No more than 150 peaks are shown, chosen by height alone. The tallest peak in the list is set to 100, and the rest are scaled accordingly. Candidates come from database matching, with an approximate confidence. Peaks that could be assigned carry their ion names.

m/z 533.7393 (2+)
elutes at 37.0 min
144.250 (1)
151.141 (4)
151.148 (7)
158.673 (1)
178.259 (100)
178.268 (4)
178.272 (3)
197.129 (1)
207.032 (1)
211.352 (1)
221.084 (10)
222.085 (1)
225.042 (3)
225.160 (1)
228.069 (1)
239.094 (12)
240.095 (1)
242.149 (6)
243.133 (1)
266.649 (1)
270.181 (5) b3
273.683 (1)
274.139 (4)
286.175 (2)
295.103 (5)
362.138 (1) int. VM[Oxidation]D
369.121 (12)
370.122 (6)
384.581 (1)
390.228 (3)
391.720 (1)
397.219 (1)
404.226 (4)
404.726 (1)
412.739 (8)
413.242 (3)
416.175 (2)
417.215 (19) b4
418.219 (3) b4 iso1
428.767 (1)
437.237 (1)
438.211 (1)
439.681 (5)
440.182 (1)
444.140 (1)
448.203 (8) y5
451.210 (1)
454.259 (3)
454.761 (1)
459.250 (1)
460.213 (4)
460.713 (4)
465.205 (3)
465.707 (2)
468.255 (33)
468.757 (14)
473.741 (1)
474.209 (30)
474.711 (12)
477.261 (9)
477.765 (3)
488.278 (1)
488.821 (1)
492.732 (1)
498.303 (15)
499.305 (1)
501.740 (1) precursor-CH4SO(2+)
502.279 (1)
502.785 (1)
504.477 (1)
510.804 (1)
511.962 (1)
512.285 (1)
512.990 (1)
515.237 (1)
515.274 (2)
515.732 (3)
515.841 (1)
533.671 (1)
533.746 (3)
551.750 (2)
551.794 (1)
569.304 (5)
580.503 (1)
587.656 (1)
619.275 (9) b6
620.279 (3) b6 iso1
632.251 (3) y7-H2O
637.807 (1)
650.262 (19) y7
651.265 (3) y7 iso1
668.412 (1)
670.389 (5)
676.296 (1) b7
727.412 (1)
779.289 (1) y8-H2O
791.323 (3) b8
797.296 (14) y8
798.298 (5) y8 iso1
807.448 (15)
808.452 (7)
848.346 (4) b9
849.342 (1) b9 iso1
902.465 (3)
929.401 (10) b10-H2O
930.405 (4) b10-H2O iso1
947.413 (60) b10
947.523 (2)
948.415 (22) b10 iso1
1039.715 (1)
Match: GIVM[Oxidation]DSGDGVT
Conf.: 0.99
Modifications: oxidation on M4 | Elemental formula: C42H71N11O19S | Bond coverage: 7 of 10 | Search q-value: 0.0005 | Neutral mass: 1065.464 Da

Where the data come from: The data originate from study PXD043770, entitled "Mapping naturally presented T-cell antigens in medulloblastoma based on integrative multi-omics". The origin of the sample is Homo sapiens. Recorded for this sample: material: brain tumor tissue; clinical group: medulloblastoma; extract: HLA class I immunoprecipitation (W6/32). Sample preparation did not include digestion with a protease. Measured on Orbitrap Fusion Lumos (CID).